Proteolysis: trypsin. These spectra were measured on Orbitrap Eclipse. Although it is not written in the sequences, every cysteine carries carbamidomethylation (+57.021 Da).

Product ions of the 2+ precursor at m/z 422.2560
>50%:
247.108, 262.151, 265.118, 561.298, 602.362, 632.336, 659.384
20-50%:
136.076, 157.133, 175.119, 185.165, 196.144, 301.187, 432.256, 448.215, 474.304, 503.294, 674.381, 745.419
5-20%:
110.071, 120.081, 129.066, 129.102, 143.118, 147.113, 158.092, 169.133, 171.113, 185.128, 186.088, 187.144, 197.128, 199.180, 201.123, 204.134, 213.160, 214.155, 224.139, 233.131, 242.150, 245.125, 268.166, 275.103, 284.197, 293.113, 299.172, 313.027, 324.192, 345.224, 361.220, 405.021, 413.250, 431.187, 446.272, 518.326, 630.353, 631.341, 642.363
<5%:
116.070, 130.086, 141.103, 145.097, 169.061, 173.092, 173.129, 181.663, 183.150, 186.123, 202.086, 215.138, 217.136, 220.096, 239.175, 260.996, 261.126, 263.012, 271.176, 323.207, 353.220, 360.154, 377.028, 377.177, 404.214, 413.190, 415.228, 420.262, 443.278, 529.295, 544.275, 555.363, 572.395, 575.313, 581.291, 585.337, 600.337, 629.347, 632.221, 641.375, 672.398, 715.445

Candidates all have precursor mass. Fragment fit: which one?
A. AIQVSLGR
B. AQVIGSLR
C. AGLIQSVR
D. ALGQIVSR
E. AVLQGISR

Candidate D.

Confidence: strong
Peaks accounted for: y1 = 175.119; y2 = 262.151; y3 = 361.220; y4 = 474.304; y5 = 602.362; y6 = 659.384; b2 = 185.128; b3 = 242.150; y1-NH3 = 158.092; y2-NH3 = 245.125; y5-NH3 = 585.337; y6-H2O = 641.375; y6-NH3 = 642.363; b3-H2O = 224.139; a2 = 157.133; a3 = 214.155; p-H2O++ = 413.250; int. LGQ = 299.172
Another precursor seems to contribute: VAILADSR, 2+, precursor 422.75. Ions: b2 = 171.113; b3 = 284.197; y3 = 377.177; y4 = 448.215; y5 = 561.298; y6 = 674.381; y7 = 745.419